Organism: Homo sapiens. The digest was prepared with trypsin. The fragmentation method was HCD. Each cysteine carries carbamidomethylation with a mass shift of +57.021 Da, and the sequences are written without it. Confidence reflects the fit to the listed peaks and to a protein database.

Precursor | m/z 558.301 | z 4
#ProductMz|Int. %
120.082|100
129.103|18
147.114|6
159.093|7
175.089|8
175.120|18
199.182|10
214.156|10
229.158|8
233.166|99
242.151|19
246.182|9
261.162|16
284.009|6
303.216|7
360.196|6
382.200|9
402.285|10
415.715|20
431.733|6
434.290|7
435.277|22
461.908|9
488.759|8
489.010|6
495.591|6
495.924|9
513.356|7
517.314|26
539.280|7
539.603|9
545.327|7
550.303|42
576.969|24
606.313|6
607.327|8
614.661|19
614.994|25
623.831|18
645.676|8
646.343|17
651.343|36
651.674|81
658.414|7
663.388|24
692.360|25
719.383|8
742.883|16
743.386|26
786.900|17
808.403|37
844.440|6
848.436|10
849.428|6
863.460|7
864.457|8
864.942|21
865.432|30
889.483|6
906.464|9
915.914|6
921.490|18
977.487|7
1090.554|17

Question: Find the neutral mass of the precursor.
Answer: Neutral mass = 4 × (m/z − 1.00728) = 2229.175 Da.

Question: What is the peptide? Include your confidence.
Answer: FLQLLMTHGVLEEW[Oxidation]DVKR [99%]

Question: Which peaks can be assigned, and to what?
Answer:
immonium F: 120.082
immonium W: 159.093
y1: 175.120
internal LQ-CO: 214.156
a2: 233.166
internal LQ: 242.151
b2: 261.162
y2: 303.216
y5^2+: 360.196
y3: 402.285
y6-H2O^2+: 415.715
y11^3+: 461.908
y12^3+: 495.591
y12^3+ isotope: 495.924
y4: 517.314
y14^3+: 576.969
y15^3+: 614.661
y15^3+ isotope: 614.994
y10^2+: 623.831
y11^2+: 692.360
y5: 719.383
y12^2+: 742.883
y12^2+ isotope: 743.386
y13^2+: 808.403
y6: 848.436
y14^2+: 864.942
y15^2+: 921.490
y8: 1090.554

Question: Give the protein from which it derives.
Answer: Non-structural maintenance of chromosomes element 1 homolog (NSMCE1, Q8WV22), residues 18 to 35.